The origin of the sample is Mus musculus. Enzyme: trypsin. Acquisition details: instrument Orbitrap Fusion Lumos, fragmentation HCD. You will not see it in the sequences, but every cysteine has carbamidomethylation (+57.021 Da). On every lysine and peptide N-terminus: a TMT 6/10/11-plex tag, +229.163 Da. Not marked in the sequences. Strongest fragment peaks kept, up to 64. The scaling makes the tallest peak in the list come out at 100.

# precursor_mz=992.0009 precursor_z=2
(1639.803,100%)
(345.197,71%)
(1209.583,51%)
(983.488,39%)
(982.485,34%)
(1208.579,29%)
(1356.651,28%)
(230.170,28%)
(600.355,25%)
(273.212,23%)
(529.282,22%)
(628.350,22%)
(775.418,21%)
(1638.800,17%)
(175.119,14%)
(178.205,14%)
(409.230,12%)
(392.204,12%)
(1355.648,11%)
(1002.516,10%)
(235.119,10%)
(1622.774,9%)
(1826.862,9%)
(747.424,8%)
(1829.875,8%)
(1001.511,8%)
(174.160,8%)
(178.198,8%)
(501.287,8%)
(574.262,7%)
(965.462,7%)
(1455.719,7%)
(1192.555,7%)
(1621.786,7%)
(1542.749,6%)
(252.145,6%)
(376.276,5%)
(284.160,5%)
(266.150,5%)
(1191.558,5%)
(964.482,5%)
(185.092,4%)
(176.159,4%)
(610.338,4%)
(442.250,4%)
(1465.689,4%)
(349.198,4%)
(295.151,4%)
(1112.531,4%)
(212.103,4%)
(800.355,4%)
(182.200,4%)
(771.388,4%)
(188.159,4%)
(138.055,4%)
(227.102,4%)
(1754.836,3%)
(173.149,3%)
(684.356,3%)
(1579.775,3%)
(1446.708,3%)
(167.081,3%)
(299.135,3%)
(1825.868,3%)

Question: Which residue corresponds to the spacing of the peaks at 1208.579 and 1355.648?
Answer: Observed 147.069, residue mass 147.068, matched to phenylalanine (F).

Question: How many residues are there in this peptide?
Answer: 15 residues.

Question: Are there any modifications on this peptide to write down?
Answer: No, there is none to report.

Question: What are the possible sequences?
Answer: DPSVFPEPNSFQPHR
How sure: confident
Alternative assignments: none in contention

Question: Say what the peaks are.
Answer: 175.119 y1 | 409.230 y3 | 684.356 y5 | 771.388 y6 | 982.485 y8 | 1208.579 y10 | 1355.648 y11 | 1638.800 y14 | 345.197 b1 | 442.250 b2 | 529.282 b3 | 628.350 b4 | 775.418 b5 | 1001.511 b7 | 1446.708 b11 | 295.151 y2-NH3 | 392.204 y3-NH3 | 964.482 y8-H2O | 965.462 y8-NH3 | 1191.558 y10-NH3 | 1621.786 y14-NH3 | 610.338 b4-H2O | 501.287 a3 | 600.355 a4 | 747.424 a5 | 983.488 precursor-NH3++ | 167.081 internal PS-H2O | 185.092 internal PS | 212.103 internal PN | 227.102 internal PE | 235.119 internal PH | 266.150 internal PSV-H2O | 284.160 internal PSV | 299.135 internal PNS | 574.262 internal PNSFQ | 230.170 tag ion | 1192.555 y10-NH3 13C

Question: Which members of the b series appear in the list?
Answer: b1, b2, b3, b4, b5, b7 and b11.

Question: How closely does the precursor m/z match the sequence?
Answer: Theoretical m/z 991.9997; mass error +1.2 ppm.

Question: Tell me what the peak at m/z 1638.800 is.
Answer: The peak at m/z 1638.800 is the ion y14, which here means the last 14 residues (PSVFPEPNSFQPHR), charge 1+.